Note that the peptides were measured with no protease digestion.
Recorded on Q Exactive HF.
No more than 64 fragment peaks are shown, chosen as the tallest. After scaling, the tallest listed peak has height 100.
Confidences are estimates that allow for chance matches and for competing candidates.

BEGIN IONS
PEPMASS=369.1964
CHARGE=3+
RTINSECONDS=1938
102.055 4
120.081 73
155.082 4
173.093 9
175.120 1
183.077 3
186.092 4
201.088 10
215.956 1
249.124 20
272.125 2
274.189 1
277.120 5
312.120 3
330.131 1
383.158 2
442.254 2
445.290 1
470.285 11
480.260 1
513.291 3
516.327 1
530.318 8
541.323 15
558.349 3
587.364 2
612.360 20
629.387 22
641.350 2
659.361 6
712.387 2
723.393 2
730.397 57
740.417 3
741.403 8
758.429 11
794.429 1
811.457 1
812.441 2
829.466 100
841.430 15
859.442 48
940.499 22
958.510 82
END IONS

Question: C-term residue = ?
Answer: The residue is valine (V).

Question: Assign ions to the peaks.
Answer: 274.189 y2+ +RV; 558.349 y5+ +AGR; 629.387 y6+ +A; 758.429 y7+ +E; 829.466 y8+ +A; 958.510 y9+ +E; 277.120 b2+ +FE; 470.285 y4-NH3+; 541.323 y5-NH3+; 612.360 y6-NH3+; 740.417 y7-H2O+; 741.403 y7-NH3+; 811.457 y8-H2O+; 812.441 y8-NH3+; 940.499 y9-H2O+; 249.124 a2+; 173.093 EA-CO internal; 183.077 EA-H2O internal; 201.088 EA internal; 272.125 AEA internal; 312.120 EAE-H2O internal; 330.131 EAE internal; 102.055 imm E; 120.081 imm F

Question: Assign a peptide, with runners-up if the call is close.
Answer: FEAEAAGRRV - very high, 99%

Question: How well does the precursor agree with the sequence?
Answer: Error -0.2 ppm vs. calculated m/z 369.1965.

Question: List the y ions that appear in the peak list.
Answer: y2, y5, y6, y7, y8 and y9.